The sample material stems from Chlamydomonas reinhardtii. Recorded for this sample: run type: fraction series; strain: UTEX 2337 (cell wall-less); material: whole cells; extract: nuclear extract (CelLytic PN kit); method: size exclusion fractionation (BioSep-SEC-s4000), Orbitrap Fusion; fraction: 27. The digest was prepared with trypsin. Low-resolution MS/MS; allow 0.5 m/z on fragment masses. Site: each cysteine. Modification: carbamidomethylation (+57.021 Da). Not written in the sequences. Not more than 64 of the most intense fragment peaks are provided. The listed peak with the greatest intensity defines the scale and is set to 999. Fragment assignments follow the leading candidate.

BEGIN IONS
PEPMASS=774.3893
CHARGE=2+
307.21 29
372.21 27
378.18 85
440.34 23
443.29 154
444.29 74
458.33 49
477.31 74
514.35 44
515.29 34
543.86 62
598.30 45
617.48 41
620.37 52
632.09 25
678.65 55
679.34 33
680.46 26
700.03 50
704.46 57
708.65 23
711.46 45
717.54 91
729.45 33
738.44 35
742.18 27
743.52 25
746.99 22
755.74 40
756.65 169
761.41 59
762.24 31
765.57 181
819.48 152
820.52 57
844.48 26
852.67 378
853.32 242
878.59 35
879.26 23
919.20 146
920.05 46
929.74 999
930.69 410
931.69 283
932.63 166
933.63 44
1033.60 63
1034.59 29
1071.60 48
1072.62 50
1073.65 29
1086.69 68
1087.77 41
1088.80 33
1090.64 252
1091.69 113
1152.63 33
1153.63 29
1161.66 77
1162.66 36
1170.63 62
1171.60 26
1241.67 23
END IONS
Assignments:
y2: 307.21
y3: 378.18
b5-H2O: 440.34
b5: 458.33
y4: 477.31
b6: 515.29
b7-H2O: 598.30
y6: 704.46
b8-H2O: 711.46
b8: 729.45
p-H2O++: 765.57
y7: 819.48
y7 isotope: 820.52
b9: 844.48
y9: 1033.60
y9 isotope: 1034.59
b11: 1071.60
y10-H2O: 1072.62
y10: 1090.64
y10 isotope: 1091.69
b12-H2O: 1152.63
y11: 1161.66
y11 isotope: 1162.66
b12: 1170.63
b12 isotope: 1171.60
b13: 1241.67
Best candidate: IGDTAGTLDNIVACK (confidence 0.99)
Formula: C64H110N18O24S
Calculated monoisotopic mass: 1546.7661 Da
Precursor error: -1.3 ppm
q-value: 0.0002
Taxon: Chlamydomonas reinhardtii
Residues whose order the peaks leave open: I1-T4, T7-L8, N10-I11, C14-K15